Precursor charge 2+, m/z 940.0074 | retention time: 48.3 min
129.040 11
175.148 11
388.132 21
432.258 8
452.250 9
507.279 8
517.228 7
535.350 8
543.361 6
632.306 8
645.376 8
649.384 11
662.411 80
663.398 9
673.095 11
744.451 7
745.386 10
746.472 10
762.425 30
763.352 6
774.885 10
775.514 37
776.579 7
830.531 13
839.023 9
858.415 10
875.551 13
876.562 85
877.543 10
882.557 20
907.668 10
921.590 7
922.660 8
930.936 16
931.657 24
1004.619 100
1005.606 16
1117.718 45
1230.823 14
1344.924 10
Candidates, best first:
#1 DSQGFNLIKTLPINYR	60%
Precursor neutral mass: 1878.000 Da
Labelled peaks: {"762.425": "b14-H2O++", "858.415": "b8-NH3+"}

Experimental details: Recorded for this sample: run type: standard. Tandem mass spectra were obtained by HCD. Origin: chemical peptide synthesis.